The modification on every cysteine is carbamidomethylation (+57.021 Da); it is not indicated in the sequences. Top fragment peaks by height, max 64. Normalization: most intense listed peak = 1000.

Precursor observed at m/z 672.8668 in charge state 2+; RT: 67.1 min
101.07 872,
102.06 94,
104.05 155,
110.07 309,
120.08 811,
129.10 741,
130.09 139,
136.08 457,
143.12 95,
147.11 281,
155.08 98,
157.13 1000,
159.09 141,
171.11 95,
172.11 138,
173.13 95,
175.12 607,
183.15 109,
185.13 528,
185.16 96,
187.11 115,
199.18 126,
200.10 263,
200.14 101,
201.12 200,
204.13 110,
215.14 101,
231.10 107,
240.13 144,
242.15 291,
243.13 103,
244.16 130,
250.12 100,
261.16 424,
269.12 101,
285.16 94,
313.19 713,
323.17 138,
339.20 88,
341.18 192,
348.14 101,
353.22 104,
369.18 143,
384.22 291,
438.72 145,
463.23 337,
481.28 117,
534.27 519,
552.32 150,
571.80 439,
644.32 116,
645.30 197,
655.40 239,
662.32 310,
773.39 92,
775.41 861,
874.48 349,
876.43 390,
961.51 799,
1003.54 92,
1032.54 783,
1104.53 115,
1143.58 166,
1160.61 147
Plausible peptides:
* ALQASVLQAW[+15.9949]GGK	0.90
Modified residues: oxidation on W10; Calculated monoisotopic mass: 1343.7197 Da; Precursor error: -0.5 ppm; Intensity explained: 63%; Bond coverage: 11 of 12; Protein: Fructose-bisphosphate aldolase (100118253, A0A7M7Q3V4); Protein positions: 307-319; Taxon: Nasonia vitripennis; Observed mass: 1343.719 Da; Stretches of unproven order: A1-L2
What each peak is:
157.13 a2+
101.07 imm Q
775.41 y7+
961.51 y9+
1032.54 y10+
129.10 y1-H2O+
313.19 b3+
185.13 b2+
534.27 y5+
571.80 y11-H2O++
261.16 y3+
874.48 y8+
463.23 y4+
662.32 y6+
384.22 b4+
242.15 LQ internal
147.11 y1+
200.10 QA internal
645.30 y6-NH3+
1143.58 y11-NH3+
552.32 b6-H2O+
1160.61 y11+
159.09 imm W
130.09 y1-NH3+
172.11 QA-CO internal
187.11 y2-NH3+
204.13 y2+

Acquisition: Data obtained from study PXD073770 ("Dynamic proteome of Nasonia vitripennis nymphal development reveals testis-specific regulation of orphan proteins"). Source organism: Nasonia vitripennis. The proteins underwent trypsin digestion. The instrument was Q Exactive HF.